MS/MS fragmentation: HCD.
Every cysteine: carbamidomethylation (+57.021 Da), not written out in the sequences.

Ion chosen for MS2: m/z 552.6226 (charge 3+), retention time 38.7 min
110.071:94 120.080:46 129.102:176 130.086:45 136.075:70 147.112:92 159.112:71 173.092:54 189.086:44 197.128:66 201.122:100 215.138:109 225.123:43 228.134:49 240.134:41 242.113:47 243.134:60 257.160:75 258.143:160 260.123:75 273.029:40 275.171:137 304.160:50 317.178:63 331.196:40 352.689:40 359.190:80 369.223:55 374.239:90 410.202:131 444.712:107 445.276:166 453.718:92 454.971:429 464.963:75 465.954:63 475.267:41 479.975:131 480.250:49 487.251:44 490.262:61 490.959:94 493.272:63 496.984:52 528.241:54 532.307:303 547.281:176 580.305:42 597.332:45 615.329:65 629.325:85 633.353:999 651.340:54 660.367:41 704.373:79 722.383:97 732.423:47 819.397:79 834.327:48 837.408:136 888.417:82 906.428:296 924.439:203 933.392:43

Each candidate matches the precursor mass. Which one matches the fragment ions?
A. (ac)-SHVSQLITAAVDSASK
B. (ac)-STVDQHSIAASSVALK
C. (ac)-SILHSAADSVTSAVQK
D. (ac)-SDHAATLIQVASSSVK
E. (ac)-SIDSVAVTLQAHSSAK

(ac)-SILHSAADSVTSAVQK, candidate C. A count of matched b and y ions gives 2 for A, 1 for B, 15 for C, 1 for D and 2 for E.

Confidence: 99%
Peak identities:
Imm-H 110.07
y1-H2O 129.10
y1-NH3 130.09
y1 147.11
int(TS) 189.09
int(VT) 201.12
a2 215.14
b2-H2O 225.12
int(VQ) 228.13
int(TSA-H2O) 242.11
b2 243.13
y2-H2O 257.16
y2-NH3 258.14
int(TSA) 260.12
y2 275.17
y6²⁺ 317.18
b7-H2O²⁺ 352.69
int(VTSA) 359.19
y3 374.24
b8-H2O²⁺ 410.20
y4 445.28
b9-H2O²⁺ 453.72
b4-H2O 475.27
b4 493.27
y5 532.31
b5 580.31
y6 633.35
b6 651.34
b7-H2O 704.37
b7 722.38
y7 732.42
b8-H2O 819.40
b8 837.41
b9-H2O 906.43
b9 924.44